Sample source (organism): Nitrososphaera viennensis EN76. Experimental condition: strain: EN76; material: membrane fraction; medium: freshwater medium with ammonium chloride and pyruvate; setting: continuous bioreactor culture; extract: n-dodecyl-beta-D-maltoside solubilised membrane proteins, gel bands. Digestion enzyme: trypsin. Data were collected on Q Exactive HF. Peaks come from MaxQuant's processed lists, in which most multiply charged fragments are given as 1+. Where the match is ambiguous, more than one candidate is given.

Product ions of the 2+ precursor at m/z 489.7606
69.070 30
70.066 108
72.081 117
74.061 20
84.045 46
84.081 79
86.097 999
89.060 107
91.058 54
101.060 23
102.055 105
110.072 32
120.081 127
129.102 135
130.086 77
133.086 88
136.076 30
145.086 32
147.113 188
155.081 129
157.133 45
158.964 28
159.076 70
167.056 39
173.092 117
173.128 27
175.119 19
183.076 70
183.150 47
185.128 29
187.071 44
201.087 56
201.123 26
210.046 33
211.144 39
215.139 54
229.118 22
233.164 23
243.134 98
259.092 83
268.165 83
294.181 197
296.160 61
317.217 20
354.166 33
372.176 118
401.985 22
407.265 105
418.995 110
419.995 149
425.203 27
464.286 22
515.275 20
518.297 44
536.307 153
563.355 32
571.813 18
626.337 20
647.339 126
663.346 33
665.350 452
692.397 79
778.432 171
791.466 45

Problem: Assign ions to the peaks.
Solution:
147.113  y1
294.181  y2
407.265  y3
536.307  y4
665.350  y5
778.432  y6
201.087  b2
129.102  y1-18
130.086  y1-17
518.297  y4-18
647.339  y5-18
183.076  b2-18
296.160  b3-18
425.203  b4-18
102.055  a1
173.092  a2
157.133  internal-AI-28
185.128  internal-AI
215.139  internal-IE-28
243.134  internal-IE
259.092  internal-EE
354.166  internal-IEE-18
372.176  internal-IEE
84.045  Imm-E-18
84.081  Imm-K-17
86.097  Imm-L/I
120.081  Imm-F

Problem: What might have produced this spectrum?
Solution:
1) EAIEELFK | 99%

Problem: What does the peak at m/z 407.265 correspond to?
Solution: Peak at m/z 407.265, assigned y3: the last 3 residues (LFK), charge 1+.

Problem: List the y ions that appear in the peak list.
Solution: y1, y2, y3, y4, y5 and y6.

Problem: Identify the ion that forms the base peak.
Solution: Identity of m/z 86.097: Imm-L/I - the immonium ion of leucine or isoleucine.

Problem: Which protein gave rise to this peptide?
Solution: Radical SAM domain protein (NVIE_028400, A0A060HKS1), residues 341 to 348.